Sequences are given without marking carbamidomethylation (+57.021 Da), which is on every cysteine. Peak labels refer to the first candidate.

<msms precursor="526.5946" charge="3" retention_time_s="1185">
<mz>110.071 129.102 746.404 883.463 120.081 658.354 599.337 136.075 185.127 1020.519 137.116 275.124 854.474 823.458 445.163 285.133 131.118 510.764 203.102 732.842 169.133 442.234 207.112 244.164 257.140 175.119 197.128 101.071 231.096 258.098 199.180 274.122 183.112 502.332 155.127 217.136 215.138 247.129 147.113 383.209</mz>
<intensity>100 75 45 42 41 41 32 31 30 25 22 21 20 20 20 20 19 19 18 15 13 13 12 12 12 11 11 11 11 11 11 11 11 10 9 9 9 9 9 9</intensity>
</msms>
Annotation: y1 +R[Label:13C(6)15N(4)] (185.127); y5 (599.337); y6 +F (746.404); y7 +H (883.463); y7 2+ (442.234); y8 +H (1020.519); y8 2+ (510.764); y11 2+ +CFH (732.842); b2 +IC (274.122); int HH-CO (247.129); int FH-CO (257.140); int HH (275.124); int FH (285.133); int CFH (445.163); imm. H (110.071); imm. F (120.081)
Sequence: ICFHHHFSVVER[Label:13C(6)15N(4)] [near certain, 99%]
Formula: C65[13C]6H102N18[15N]4O17S; Precursor error: +1.5 ppm; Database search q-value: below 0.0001; Protein: AP-3 complex subunit delta-1 (AP3D1, O14617); Position in protein: 1088-1099; Measured neutral mass: 1576.762 Da; Order not fixed by the main ion series: F3-H4, S8-E11

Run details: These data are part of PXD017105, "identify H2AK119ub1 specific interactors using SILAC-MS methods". The sample was sourced from Homo sapiens. Sample details: strain: HEK293T; material: nuclear extract pull-down; extract: mononucleosome pull-down, in-gel digest; bait: H2AK119ub1 mononucleosome and unmodified H2A mononucleosome mixed. The proteins underwent trypsin digestion. Instrument: Q Exactive; fragmentation: HCD.